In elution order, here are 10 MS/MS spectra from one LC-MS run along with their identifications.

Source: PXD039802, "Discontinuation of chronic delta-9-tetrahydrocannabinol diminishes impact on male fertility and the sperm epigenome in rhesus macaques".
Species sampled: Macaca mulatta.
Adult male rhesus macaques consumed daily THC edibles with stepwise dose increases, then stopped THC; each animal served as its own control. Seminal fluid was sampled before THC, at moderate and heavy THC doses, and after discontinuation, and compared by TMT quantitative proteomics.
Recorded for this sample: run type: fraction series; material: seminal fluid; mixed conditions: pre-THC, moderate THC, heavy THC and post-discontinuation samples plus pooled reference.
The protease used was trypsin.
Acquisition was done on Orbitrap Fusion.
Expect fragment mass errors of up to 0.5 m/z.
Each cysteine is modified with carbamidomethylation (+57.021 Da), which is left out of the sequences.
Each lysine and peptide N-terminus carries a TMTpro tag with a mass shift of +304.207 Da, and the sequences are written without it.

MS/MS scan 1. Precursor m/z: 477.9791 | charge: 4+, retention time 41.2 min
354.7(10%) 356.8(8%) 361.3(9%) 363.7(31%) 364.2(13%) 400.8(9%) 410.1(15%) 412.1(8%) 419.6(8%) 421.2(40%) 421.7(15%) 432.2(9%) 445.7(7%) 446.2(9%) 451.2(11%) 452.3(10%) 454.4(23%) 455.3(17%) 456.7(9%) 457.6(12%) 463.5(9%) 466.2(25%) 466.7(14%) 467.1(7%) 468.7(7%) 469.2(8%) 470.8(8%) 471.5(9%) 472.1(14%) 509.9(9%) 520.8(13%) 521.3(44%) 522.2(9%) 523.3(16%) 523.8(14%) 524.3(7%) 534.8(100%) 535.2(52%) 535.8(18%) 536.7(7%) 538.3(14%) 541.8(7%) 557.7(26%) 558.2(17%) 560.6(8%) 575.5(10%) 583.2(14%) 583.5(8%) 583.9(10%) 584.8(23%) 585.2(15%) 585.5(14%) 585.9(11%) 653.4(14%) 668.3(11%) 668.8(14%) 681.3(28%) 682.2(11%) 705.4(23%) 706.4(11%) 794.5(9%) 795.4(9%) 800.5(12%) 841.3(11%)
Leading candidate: IRPMEHCCCSVR [probable]
Theoretical neutral mass: 1907.8911 Da
From protein: Adhesion G-protein coupled receptor G2 (EGK_20311, A0A8J8Y8Z3)
Order not fixed by the main ion series: I1-R2, P3-H6, S10-R12
Peak annotations: y3 (361.3) | y6-H2O++ (412.1) | y6++ (421.2) | y4 (521.3) | y4 13C (522.2) | b6++ (534.8) | y10++ (668.3) | y5 (681.3) | y5 13C (682.2) | y6 (841.3)

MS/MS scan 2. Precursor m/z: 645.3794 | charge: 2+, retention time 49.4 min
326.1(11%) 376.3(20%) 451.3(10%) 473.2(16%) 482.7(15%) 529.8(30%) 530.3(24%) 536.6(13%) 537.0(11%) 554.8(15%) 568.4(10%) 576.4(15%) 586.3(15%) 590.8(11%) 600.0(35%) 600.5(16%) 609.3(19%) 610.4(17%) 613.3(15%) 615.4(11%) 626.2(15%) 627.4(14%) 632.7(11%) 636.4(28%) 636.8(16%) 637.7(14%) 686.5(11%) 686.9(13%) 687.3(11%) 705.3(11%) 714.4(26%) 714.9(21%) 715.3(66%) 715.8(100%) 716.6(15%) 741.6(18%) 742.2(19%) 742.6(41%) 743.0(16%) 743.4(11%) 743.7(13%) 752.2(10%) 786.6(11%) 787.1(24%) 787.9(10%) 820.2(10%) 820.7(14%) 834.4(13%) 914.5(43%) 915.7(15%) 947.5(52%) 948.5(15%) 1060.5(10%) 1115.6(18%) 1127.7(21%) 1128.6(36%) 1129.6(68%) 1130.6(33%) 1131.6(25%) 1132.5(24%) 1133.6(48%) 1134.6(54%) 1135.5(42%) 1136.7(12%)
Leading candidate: ASISGGGLPAR [probable]
Theoretical neutral mass: 1288.7424 Da
Order not fixed by the main ion series: S2-I3, S4-G7, P9-A10
Peak annotations: y3-NH3 (326.1) | b1 (376.3) | b3 (576.4) | prec-H2O++ (636.4) | y8 (714.4) | b7 (834.4) | y10 (914.5) | y10 13C (915.7) | b8 (947.5) | b8 13C (948.5) | b10 (1115.6)

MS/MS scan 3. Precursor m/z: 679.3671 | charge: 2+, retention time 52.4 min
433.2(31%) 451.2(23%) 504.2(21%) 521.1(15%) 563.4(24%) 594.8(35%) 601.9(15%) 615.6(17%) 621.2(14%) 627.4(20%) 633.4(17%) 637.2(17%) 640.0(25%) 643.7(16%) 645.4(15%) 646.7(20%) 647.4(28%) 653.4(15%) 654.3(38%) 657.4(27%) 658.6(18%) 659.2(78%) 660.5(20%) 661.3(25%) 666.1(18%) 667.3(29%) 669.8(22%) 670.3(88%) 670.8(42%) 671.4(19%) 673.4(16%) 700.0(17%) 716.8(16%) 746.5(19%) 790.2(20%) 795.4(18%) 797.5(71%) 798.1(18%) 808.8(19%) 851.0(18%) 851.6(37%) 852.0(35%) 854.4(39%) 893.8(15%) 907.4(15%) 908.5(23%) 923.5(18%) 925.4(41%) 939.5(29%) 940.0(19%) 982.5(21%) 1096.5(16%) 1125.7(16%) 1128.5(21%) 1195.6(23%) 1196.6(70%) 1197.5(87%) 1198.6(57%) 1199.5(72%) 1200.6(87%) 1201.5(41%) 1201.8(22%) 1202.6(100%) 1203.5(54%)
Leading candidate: QAQYLGMSR [probable]
Theoretical neutral mass: 1356.7145 Da
From protein: Adenosylhomocysteinase (AHCY, H9ES33)
Order not fixed by the main ion series: Q3-Y4, G6-M7, S8-R9
Peak annotations: b1 (433.2) | b2 (504.2) | y5 (563.4) | prec-H2O++ (670.3) | b4 (795.4) | y7 (854.4) | y8-H2O (907.4) | b5 (908.5) | y8 (925.4) | b7 (1096.5)

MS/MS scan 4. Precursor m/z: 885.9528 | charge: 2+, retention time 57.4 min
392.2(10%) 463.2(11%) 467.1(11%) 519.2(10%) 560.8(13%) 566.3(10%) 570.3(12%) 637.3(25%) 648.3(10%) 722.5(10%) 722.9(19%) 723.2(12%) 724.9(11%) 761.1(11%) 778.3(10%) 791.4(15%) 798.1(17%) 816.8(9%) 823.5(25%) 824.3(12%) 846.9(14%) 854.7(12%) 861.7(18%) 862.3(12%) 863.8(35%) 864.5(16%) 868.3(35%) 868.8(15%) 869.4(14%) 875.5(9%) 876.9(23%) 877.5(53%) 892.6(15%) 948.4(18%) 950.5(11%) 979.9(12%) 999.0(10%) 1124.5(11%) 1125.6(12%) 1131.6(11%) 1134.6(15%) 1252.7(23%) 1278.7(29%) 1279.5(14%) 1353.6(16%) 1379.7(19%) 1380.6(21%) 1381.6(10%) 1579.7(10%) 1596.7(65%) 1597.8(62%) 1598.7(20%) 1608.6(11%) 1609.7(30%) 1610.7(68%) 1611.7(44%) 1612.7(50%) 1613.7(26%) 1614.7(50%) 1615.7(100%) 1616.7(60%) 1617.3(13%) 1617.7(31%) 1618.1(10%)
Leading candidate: STGSWSTLQTQDR [secure]
Theoretical neutral mass: 1769.8869 Da
Order not fixed by the main ion series: G3-S4, S6-L8, T10-D12
Peak annotations: b1 (392.2) | y4 (519.2) | b4 (637.3) | b5 (823.5) | prec-H2O++ (876.9) | y8 (948.4) | b8 (1124.5) | y9 (1134.6) | b9 (1252.7) | y11 (1278.7) | y11 13C (1279.5) | y12 (1379.7) | b12-NH3 (1579.7) | b12 (1596.7) | b12 13C (1597.8)

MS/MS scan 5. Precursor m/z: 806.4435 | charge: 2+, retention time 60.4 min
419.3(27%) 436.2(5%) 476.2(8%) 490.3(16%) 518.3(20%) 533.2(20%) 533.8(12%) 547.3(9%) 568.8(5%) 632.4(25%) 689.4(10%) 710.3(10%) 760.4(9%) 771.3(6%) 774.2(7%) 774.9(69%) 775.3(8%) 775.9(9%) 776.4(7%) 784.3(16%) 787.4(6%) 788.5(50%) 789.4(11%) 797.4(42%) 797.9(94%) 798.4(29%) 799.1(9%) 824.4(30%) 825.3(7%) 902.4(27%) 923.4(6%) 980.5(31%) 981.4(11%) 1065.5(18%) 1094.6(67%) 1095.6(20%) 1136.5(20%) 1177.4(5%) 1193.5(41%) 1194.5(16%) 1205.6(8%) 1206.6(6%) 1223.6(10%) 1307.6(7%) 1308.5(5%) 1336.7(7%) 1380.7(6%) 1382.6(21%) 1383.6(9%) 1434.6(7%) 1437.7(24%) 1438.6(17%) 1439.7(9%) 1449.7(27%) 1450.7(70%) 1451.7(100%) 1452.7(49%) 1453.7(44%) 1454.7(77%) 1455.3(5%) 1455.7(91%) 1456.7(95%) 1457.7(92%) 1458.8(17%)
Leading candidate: NVNGVNYASITR [secure]
Theoretical neutral mass: 1610.8701 Da
From protein: Cathepsin Z (CTSZ, G7N4B3)
Order not fixed by the main ion series: none
Peak annotations: b1 (419.3) | y4 (476.2) | a2 (490.3) | b2 (518.3) | y5 (547.3) | b3 (632.4) | b4 (689.4) | y6 (710.3) | a5 (760.4) | b5-NH3 (771.3) | b5 (788.5) | b5 13C (789.4) | prec-H2O++ (797.4) | y7 (824.4) | y7 13C (825.3) | b6 (902.4) | y8 (923.4) | y9 (980.5) | y9 13C (981.4) | b7 (1065.5) | y10 (1094.6) | y10 13C (1095.6) | b8 (1136.5) | y11 (1193.5) | y11 13C (1194.5) | b9-H2O (1205.6) | b9 (1223.6) | b10 (1336.7) | b11 (1437.7) | b11 13C (1438.6)

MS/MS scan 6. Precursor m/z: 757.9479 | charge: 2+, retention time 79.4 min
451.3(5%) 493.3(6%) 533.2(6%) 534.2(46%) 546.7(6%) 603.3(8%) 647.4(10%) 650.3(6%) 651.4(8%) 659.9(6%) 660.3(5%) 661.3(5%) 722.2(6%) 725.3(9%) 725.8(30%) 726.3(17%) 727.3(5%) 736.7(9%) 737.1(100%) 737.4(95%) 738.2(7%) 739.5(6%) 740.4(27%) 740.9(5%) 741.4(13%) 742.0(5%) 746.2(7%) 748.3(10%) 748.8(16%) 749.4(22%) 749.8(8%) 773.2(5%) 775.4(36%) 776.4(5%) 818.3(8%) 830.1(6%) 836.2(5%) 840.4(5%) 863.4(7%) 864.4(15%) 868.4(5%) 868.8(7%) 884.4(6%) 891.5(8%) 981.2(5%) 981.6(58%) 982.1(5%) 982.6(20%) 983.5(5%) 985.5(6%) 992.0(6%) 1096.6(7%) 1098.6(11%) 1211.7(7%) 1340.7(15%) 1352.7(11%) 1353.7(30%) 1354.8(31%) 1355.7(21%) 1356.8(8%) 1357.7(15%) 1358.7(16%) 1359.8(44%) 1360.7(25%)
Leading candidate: NDLQPLLIER [secure]
Theoretical neutral mass: 1513.8789 Da
From protein: Glutaminyl-peptide cyclotransferase (QPCT, G7N9U7)
Order not fixed by the main ion series: P5-L6
Peak annotations: b2 (534.2) | b3 (647.4) | y6 (740.4) | prec-H2O++ (748.8) | b4 (775.4) | b4 13C (776.4) | y7 (868.4) | y8 (981.6) | b6 (985.5) | y9 (1096.6) | b7 (1098.6) | b8 (1211.7) | b9 (1340.7)

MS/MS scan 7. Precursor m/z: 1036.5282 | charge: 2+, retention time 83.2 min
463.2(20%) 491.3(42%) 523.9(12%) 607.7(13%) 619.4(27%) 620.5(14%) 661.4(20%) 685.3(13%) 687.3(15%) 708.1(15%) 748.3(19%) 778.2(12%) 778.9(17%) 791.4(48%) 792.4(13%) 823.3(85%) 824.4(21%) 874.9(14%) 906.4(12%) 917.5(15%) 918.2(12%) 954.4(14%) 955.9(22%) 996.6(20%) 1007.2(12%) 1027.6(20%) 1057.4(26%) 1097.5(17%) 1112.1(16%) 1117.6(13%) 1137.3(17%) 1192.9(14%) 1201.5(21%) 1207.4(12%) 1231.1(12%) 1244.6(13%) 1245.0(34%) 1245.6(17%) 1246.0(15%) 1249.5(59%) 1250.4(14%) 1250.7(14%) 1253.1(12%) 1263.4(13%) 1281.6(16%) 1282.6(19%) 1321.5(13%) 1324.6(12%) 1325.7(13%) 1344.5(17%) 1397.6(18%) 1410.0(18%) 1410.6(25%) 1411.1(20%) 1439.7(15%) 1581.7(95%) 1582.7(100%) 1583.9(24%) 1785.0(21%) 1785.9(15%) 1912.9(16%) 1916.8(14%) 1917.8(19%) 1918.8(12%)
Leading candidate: WPSPSSTAMPPPEDLR [probable]
Theoretical neutral mass: 2071.0369 Da
From protein: Chromosome 1 C1orf56 homolog (C1H1orf56, G7MDJ1)
Order not fixed by the main ion series: P2-S3, P4-A8, P10-R16
Peak annotations: a1 (463.2) | b1 (491.3) | y15++ (791.4) | y7 (823.3) | y7 13C (824.4) | y8 (954.4) | prec-H2O++ (1027.6) | b9 (1249.5) | b9 13C (1250.4) | y13 (1397.6) | y15 (1581.7) | y15 13C (1582.7)

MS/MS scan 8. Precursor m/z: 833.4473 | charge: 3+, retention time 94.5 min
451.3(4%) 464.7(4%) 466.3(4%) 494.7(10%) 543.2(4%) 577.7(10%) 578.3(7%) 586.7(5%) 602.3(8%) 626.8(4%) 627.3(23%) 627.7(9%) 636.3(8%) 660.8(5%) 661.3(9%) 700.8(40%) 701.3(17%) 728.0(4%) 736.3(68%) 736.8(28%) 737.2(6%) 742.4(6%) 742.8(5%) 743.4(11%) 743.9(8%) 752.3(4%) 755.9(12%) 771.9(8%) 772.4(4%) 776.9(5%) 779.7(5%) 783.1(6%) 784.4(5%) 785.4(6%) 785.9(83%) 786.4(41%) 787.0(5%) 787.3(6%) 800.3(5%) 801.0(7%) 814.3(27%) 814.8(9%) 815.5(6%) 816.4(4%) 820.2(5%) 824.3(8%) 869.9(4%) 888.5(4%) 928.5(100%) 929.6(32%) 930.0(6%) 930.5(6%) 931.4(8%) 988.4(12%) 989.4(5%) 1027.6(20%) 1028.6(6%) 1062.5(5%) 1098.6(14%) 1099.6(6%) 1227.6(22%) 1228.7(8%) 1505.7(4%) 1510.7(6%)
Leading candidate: THEQMGPSVEAVPETLLSLR [secure]
Theoretical neutral mass: 2497.3171 Da
Order not fixed by the main ion series: T1-H2, E3-Q4, P7-S8, P13-L17, S18-R20
Peak annotations: y8++ (464.7) | b5++ (466.3) | b6++ (494.7) | b2 (543.2) | b8-H2O++ (577.7) | b8++ (586.7) | b9-H2O++ (627.3) | b9++ (636.3) | b10++ (700.8) | b11++ (736.3) | y14++ (755.9) | a4 (772.4) | y15++ (784.4) | b12++ (785.9) | b4 (800.3) | y7-NH3 (814.3) | y8 (928.5) | y8 13C (929.6) | b5 (931.4) | b6 (988.4) | b6 13C (989.4) | y9 (1027.6) | y9 13C (1028.6) | b17++ (1062.5) | y10 (1098.6) | y10 13C (1099.6) | y11 (1227.6) | y11 13C (1228.7) | y14 (1510.7)

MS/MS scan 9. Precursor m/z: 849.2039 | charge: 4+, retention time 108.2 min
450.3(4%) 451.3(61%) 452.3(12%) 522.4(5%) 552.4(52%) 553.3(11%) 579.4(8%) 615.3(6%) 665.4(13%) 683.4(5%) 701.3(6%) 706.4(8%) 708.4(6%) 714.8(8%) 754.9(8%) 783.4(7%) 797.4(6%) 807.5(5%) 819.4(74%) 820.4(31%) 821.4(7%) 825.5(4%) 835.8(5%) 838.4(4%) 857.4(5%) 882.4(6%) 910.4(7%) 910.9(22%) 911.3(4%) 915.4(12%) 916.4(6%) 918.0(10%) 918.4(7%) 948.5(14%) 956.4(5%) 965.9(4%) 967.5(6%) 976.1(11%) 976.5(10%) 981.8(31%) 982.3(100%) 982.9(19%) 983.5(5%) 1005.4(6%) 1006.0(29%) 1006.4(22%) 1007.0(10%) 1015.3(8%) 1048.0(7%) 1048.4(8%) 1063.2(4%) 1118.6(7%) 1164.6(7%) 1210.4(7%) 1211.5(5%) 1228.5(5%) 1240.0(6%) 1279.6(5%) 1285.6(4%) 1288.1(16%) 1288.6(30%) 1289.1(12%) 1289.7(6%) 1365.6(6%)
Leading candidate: IQCLPPSQDEEVQTVGQIELCLTK [probable]
Theoretical neutral mass: 3392.7817 Da
From protein: Ribonuclease T2 (RNASET2, F7ASF6)
Order not fixed by the main ion series: I1-C3, P5-Q13, T14-V15, G16-L20
Peak annotations: y1 (451.3) | y1 13C (452.3) | y2 (552.4) | y2 13C (553.3) | y3 (665.4) | y9++ (683.4) | b3 (706.4) | y11++ (783.4) | y4-H2O (807.5) | b4 (819.4) | b4 13C (820.4) | y4 (825.5) | b13++ (915.4) | b15-H2O++ (1006.0) | y20++ (1288.6)

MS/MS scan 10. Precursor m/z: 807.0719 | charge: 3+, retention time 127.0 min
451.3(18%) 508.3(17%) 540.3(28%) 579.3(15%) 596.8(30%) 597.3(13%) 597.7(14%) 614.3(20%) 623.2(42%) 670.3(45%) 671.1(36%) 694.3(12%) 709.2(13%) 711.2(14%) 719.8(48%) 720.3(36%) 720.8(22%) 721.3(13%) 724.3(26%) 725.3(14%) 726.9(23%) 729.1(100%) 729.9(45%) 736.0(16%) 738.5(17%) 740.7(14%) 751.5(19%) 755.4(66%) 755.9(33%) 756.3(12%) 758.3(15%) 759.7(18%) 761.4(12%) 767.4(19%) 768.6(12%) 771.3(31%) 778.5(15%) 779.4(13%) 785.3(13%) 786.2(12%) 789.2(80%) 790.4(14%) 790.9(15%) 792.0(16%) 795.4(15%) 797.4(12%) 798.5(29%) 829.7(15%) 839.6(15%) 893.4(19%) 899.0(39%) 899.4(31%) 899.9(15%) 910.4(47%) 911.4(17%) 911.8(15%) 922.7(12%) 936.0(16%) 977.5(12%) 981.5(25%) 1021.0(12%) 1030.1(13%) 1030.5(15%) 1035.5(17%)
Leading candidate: ALMLCEGLFVADATDFEGR [secure]
Theoretical neutral mass: 2418.1884 Da
Order not fixed by the main ion series: A1-C5, E6-L8, E17-R19
Peak annotations: y4 (508.3) | y11++ (614.3) | y5 (623.2) | b9++ (670.3) | b10++ (719.8) | y6 (724.3) | y6 13C (725.3) | b11++ (755.4) | y7 (795.4) | b5 (893.4) | b14++ (899.0) | y8 (910.4) | y8 13C (911.4) | y9 (981.5) | b16++ (1030.1)